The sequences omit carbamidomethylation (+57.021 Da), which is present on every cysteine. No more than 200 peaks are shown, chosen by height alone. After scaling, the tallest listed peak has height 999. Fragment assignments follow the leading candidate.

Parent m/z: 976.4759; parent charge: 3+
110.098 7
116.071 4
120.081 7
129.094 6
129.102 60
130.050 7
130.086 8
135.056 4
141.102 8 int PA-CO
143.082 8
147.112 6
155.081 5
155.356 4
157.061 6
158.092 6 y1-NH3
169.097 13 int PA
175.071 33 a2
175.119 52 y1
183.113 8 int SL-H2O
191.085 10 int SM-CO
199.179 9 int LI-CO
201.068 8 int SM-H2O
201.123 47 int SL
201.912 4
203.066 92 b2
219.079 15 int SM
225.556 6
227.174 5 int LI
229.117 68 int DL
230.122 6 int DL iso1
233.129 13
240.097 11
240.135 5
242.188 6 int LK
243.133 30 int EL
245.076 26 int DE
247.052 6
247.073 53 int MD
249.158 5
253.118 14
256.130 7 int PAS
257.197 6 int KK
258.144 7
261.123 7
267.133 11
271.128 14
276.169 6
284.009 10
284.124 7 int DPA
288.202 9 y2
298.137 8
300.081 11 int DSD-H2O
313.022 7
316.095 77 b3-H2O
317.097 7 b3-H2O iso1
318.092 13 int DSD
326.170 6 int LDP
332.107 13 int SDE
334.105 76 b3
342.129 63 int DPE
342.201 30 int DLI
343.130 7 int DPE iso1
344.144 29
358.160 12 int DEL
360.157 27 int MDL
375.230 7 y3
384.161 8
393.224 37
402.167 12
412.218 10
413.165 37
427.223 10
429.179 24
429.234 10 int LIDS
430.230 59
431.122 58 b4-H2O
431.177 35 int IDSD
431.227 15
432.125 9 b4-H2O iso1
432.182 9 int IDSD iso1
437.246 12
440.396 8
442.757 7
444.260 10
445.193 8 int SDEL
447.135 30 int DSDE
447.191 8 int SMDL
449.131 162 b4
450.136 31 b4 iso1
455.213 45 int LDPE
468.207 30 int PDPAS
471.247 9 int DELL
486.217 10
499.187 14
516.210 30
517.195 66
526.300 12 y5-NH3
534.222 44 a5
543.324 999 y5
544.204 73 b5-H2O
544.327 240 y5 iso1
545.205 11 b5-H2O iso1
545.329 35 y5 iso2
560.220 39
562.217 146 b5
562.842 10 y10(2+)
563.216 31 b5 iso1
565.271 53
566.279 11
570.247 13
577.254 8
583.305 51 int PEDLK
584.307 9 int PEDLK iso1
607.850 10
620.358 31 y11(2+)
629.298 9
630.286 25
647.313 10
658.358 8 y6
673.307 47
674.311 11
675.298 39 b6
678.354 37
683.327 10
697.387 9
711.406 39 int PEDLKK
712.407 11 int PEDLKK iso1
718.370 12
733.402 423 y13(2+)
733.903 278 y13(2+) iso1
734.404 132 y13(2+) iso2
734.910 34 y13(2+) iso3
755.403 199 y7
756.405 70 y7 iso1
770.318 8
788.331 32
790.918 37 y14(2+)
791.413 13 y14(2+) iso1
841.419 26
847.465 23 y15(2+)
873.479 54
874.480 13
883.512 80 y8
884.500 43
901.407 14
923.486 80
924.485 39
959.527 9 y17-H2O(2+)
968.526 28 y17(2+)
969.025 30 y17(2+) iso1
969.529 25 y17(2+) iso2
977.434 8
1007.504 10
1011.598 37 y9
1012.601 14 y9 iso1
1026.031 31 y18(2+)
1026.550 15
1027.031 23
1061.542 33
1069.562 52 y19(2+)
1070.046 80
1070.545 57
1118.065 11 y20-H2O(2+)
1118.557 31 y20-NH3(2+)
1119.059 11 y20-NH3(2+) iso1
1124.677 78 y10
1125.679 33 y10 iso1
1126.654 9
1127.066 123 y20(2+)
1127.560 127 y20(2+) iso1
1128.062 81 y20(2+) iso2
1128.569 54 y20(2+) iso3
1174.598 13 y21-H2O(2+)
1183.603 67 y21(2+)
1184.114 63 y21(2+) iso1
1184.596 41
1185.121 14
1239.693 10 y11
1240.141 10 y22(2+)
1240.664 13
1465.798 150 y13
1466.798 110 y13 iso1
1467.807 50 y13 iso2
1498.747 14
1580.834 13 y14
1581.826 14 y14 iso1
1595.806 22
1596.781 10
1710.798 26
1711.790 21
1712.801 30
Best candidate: DSMDLIDSDELLDPEDLKKPDPASLR (almost certain)
Modifications: none; Calculated mass: 2926.4117 Da; Precursor error: -2.0 ppm; Explained intensity: 77%; Species: Homo sapiens; Observed mass: 2926.406 Da; Residues the ladder does not order: D1-S2, E10-L11, P14-E15, P22-A23

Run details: This one is from Homo sapiens. Fragmentation mode: HCD.